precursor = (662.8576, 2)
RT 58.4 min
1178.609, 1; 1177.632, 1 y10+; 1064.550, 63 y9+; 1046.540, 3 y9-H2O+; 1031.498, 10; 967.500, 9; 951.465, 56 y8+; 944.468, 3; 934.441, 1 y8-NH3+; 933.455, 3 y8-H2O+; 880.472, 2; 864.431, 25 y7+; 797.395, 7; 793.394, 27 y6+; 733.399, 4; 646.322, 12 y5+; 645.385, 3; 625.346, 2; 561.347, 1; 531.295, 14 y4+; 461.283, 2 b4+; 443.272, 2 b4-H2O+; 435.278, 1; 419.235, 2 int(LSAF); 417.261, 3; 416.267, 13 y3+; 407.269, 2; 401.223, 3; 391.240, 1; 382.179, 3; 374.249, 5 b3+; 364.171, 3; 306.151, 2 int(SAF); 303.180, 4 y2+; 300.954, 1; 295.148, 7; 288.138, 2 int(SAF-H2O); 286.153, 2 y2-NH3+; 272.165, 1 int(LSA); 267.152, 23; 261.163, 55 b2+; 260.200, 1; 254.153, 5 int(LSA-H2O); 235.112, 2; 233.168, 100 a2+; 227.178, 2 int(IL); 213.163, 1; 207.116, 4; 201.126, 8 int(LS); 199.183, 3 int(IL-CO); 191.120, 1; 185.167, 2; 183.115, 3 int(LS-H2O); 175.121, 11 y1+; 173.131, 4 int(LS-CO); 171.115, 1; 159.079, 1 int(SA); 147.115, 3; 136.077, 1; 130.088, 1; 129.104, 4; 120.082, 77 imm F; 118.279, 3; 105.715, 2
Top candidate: FILSAFDDLQR (near certain, 99%)
Monoisotopic mass: 1323.6823 Da
Bond coverage: 10 of 10
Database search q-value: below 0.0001
Precursor neutral mass: 1323.701 Da
Residues the ladder does not order: none
Likely also present: FFSFGDAM(ox)FIK (2+, m/z 663.32): y1+ (147.115) | y2+ (260.200) | b2+ (295.148) | b3+ (382.179) | y3+ (407.269) | y5+ (625.346) | y7+ (797.395) | y8+ (944.468) | y9+ (1031.498)

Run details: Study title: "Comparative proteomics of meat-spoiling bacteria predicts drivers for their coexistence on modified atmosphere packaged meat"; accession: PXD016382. Recorded for this sample: material: bacterial cells; medium: meat simulation medium; time: exponential growth phase. The proteins had been digested by trypsin. The mass spectrometer used was Q Exactive HF-X, with HCD as the fragmentation method.